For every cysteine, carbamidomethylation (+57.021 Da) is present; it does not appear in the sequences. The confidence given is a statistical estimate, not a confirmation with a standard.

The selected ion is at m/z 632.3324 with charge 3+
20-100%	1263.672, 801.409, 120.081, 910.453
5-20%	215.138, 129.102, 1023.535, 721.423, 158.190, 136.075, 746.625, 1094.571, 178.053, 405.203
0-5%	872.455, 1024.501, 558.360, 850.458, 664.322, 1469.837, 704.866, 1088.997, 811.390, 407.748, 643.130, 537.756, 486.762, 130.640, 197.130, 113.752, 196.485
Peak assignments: 120.081 is immonium F, 129.102 is y1-H2O, 664.322 is b5, 801.409 is y8, 811.390 is b6, 872.455 is y9, 910.453 is b7, 1023.535 is b8, 1094.571 is b9
Match: RFMQTFVLAPEGSVANK (prob. 0.90)
Chemical formula: C85H135N23O24S | Mass error: -0.9 ppm | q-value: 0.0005 | Species: Homo sapiens | Measured neutral mass: 1893.975 Da

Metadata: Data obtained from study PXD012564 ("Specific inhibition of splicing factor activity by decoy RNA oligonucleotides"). Sample organism: Homo sapiens. Proteolytic enzyme: trypsin. Data were collected on Q Exactive. The software merged each recognised isotope cluster into one peak at charge 1.